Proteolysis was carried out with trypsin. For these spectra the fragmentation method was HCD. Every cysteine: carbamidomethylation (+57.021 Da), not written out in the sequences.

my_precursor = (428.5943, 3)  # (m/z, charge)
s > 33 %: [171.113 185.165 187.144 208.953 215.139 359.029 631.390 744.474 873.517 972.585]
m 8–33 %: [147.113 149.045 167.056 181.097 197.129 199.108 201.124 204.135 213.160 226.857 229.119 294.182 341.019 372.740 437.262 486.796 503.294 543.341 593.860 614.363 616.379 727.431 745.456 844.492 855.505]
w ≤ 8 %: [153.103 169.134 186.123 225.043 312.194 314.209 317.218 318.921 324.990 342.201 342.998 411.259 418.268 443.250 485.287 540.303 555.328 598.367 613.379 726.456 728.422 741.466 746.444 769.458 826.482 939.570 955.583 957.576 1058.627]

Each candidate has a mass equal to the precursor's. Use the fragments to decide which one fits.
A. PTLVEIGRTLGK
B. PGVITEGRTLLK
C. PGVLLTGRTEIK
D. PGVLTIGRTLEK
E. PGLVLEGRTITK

A, that is, PTLVEIGRTLGK. Totals of matched b and y ions: 17 for A, 3 for B, 2 for C, 2 for D and 2 for E.

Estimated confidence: confident
Fragment ions: y1+ +K 147.113; y2+ +G 204.135; y3+ +L 317.218; y4+ +T 418.268; y6+ +GR 631.390; y7+ +I 744.474; y7++ 372.740; y8+ +E 873.517; y8++ 437.262; y9+ +V 972.585; y9++ 486.796; y10++ +L 543.341; y11++ +T 593.860; b2+ +PT 199.108; b3+ +L 312.194; b4+ +V 411.259; b5+ +E 540.303; y2-H2O+ 186.123; y4-NH3++ 201.124; y6-H2O+ 613.379; y6-NH3+ 614.363; y7-H2O+ 726.456; y8-H2O+ 855.505; b2-H2O+ 181.097; b3-H2O+ 294.182; a2+ 171.113; int LV-CO 185.165; int TL-CO 187.144; int TL-H2O 197.129; int LV 213.160; int TL 215.139; int VE 229.119; int TLV 314.209; int LVE 342.201; int TLVE 443.250